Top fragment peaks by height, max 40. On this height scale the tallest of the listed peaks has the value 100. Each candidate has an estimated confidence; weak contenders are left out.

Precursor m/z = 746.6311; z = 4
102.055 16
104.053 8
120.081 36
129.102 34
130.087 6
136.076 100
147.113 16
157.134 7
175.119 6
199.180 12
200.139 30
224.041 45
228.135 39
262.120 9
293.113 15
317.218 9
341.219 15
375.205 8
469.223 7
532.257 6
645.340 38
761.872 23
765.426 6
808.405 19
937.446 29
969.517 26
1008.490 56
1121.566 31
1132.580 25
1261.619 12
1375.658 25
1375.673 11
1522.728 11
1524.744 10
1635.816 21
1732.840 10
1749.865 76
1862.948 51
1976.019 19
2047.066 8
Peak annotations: 147.113 [y1 +K] | 317.218 [y3 +GL] | 765.426 [y6 +YRE] | 969.517 [y8 +GF] | 1132.580 [y9 +Y] | 1261.619 [y10 +E] | 1375.658 [y11 +N] | 1522.728 [y12 +F] | 761.872 [y12^2] | 1635.816 [y13 +L] | 1749.865 [y14 +N] | 1862.948 [y15 +I] | 1976.019 [y16 +L] | 2047.066 [y17 +A] | 532.257 [b5] | 645.340 [b6 +L] | 808.405 [b7 +Y] | 937.446 [b8 +E] | 469.223 [b8^2] | 1008.490 [b9 +A] | 1121.566 [b10 +L] | 129.102 [y1-H2O] | 130.087 [y1-NH3] | 1732.840 [y14-NH3] | 200.139 [internal IN-CO] | 228.135 [internal IN] | 262.120 [internal FN] | 293.113 [internal YE] | 341.219 [internal LIN] | 375.205 [internal NLF] | 102.055 [immonium E] | 104.053 [immonium M] | 120.081 [immonium F] | 136.076 [immonium Y]
Best match: KQGMSLYEALINLFNEYGFYREGLK
How sure: 99%
Modifications: none; Theoretical neutral mass: 2982.4950 Da; Intensity explained: 90%; Bond coverage: 16 of 24; Organism: Bacillus subtilis; Observed mass: 2982.495 Da; Order not fixed by the main ion series: K1-S5, G18-F19, Y20-E22, G23-L24

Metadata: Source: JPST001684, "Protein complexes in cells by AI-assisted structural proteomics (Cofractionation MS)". The sample under study is from Bacillus subtilis subsp. subtilis str. 168. Sample conditions: strain: 168. Enzymatic digestion was performed using trypsin. Acquisition was done on Q Exactive.